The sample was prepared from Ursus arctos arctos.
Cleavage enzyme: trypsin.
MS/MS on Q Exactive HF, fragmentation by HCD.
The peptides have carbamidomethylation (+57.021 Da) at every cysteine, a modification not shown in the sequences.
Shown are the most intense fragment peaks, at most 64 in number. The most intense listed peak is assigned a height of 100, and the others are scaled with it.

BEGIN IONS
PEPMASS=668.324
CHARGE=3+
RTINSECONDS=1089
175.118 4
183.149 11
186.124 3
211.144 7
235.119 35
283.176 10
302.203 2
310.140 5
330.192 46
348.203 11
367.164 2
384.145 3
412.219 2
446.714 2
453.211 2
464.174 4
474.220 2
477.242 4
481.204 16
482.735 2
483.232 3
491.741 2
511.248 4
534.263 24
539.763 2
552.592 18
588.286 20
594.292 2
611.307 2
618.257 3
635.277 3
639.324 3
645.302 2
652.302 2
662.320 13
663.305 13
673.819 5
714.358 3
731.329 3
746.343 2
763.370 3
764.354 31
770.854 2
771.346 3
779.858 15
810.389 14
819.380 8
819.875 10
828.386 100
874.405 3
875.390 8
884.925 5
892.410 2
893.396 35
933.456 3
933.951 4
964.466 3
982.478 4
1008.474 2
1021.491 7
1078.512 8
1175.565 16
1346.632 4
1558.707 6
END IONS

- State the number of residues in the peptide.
  Residue count: 20.

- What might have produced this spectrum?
  HPLPPDGNPGKETEGGSGTR
Match probability: 99%

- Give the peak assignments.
  y1 175.118
int PL-CO 183.149
int GK 186.124
int PL 211.144
b2 235.119
int PGK 283.176
int PPD 310.140
b3-H2O 330.192
b3 348.203
int PPDG 367.164
int PGKE 412.219
y5 477.242
int PPDGN 481.204
b10-H2O^2+ 482.735
b10-NH3^2+ 483.232
b10^2+ 491.741
y10^2+ 511.248
y6 534.263
y11^2+ 539.763
y17^3+ 552.592
y12^2+ 588.286
b12-H2O^2+ 611.307
b6-H2O 639.324
y13^2+ 645.302
precursor-H2O^3+ 662.320
y7 663.305
y14^2+ 673.819
b7 714.358
y15^2+ 731.329
y8-H2O 746.343
y8 764.354
y16-H2O^2+ 770.854
y16-NH3^2+ 771.346
y16^2+ 779.858
b8-H2O 810.389
y17-H2O^2+ 819.380
y17-NH3^2+ 819.875
y9-H2O 875.390
y18^2+ 884.925
y9 893.396
y19^2+ 933.456
y19^2+ iso1 933.951
b10-H2O 964.466
b10 982.478
y10 1021.491
y11 1078.512
y12 1175.565
y14 1346.632
y16 1558.707